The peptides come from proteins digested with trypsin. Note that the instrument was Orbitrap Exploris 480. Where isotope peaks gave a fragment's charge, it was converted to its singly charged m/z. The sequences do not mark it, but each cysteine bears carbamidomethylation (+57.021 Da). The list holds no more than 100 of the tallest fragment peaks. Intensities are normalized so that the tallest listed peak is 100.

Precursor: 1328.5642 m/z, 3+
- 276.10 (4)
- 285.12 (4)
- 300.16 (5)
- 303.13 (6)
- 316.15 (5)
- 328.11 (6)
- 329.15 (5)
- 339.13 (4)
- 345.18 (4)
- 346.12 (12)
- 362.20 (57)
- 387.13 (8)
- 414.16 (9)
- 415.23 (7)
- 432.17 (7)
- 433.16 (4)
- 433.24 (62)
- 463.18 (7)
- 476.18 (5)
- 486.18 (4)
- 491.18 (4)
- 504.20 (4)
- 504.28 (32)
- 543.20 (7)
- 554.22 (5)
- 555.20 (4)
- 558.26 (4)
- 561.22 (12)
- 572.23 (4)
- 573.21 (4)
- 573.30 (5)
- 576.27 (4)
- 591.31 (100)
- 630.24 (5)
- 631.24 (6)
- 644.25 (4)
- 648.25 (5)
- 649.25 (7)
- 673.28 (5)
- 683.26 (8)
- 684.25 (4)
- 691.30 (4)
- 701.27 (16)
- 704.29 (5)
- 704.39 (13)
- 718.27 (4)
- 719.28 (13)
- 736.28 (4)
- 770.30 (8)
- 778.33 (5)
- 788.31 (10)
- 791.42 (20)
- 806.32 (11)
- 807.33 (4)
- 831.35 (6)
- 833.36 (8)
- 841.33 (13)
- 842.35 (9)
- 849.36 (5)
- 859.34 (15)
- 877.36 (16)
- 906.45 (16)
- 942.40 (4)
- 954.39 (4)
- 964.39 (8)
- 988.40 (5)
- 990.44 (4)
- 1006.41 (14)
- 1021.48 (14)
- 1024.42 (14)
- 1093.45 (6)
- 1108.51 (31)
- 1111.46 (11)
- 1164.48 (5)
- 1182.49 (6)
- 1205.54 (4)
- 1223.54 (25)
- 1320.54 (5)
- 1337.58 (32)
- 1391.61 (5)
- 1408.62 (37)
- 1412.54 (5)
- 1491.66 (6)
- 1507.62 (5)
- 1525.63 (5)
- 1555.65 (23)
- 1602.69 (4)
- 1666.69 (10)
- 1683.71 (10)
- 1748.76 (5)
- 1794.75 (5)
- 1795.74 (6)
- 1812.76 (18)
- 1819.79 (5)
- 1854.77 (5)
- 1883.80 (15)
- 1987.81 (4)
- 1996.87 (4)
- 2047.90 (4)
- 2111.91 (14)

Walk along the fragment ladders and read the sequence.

A precursor at m/z 1328.5642 with charge 3+ means a neutral mass of 3982.671 Da.

Beginning at water plus a proton (19.018), read the y ions from the C-terminus:
y? 362.20: +343.18 = an unresolved gap
y? 433.24: +71.04 = A
y? 504.28: +71.04 = A
y? 591.31: +87.03 = S
y? 704.39: +113.08 = L/I
y? 791.42: +87.03 = S
y? 906.45: +115.03 = D
y? 1021.48: +115.03 = D
y? 1108.51: +87.03 = S
y? 1223.54: +115.03 = D
y? 1337.58: +114.04 = N
y? 1408.62: +71.04 = A
y? 1555.65: +147.03 = M(+15.99)
y? 1683.71: +128.06 = Q
y? 1812.76: +129.05 = E
y? 1883.80: +71.04 = A
y? 1996.87: +113.07 = L/I
y? 2111.91: +115.04 = D
Remainder from the last y ion to MH+: 1871.77 = an unresolved gap

b series (read from the N-terminus; start 1.007, a proton):
b? 303.13: +302.12 = an unresolved gap
b? 432.17: +129.04 = E
b? 561.22: +129.05 = E
b? 648.25: +87.03 = S
b? 719.28: +71.03 = A
b? 806.32: +87.04 = S
b? 877.36: +71.04 = A
b? 1024.42: +147.06 = F
b? 1111.46: +87.04 = S
b? 1182.49: +71.03 = A
b? 1412.54: +230.05 = tentatively D + D
b? 1525.63: +113.09 = L/I
b? 1987.81: +462.18 = an unresolved gap

The complement of y 2111.91 lies 347.15 from b 1525.63: an unresolved gap

Combined: <302.12>EESASAFSA<230.05>L<347.15>DLAEQM[Oxidation]ANDSDDSLSAA<343.18>. These steps give only the mass of each gap. Leu and Ile weigh the same, so both are written L.

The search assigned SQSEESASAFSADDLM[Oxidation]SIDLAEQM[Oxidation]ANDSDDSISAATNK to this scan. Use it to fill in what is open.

The gap of 302.12 is SQS, calculated 302.123.
The gap of 230.05 is DD, calculated 230.054.
The gap of 347.15 is M[Oxidation]SI, calculated 347.151.
The gap of 343.18 is TNK, calculated 343.186.
Calculated mass 3982.669 Da; observed 3982.671 Da.

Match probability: 99%
Fragment assignments:
ion	m/z
QM[Oxidation] internal	276.10
b3-H2O	285.12
DLA internal	300.16
b3	303.13
SID internal	316.15
SEE-H2O internal	328.11
AEQ internal	329.15
y3-NH3	345.18
SEE internal	346.12
y3	362.20
b4-H2O	414.16
y4-H2O	415.23
b4	432.17
SEES internal	433.16
y4	433.24
DLM[Oxidation]S internal	463.18
AEQM[Oxidation] internal	476.18
DDLM[Oxidation] internal	491.18
y5	504.28
b5-H2O	543.20
b5	561.22
y6-H2O	573.30
y6	591.31
b6-H2O	630.24
b6	648.25
b7-H2O	701.27
y7	704.39
b7	719.28
y15(2+)	778.33
b8-H2O	788.31
y8	791.42
b8	806.32
y16-H2O(2+)	833.36
y16(2+)	842.35
a9	849.36
b9-H2O	859.34
b9	877.36
y9	906.45
y18(2+)	942.40
b10-H2O	1006.41
y10	1021.48
b10	1024.42
b11-H2O	1093.45
y11	1108.51
b11	1111.46
b12-H2O	1164.48
b12	1182.49
y12-H2O	1205.54
y12	1223.54
y13-NH3	1320.54
y13	1337.58
y14-NH3	1391.61
y14	1408.62
b14	1412.54
y15-CH4SO	1491.66
b15-H2O	1507.62
b15	1525.63
y15	1555.65
y16-NH3	1666.69
y16	1683.71
y17-CH4SO	1748.76
y17-H2O	1794.75
y17-NH3	1795.74
y17	1812.76
y18-CH4SO	1819.79
b18-H2O	1854.77
y18	1883.80
b19	1987.81
y19	1996.87
y20-CH4SO	2047.90
y20	2111.91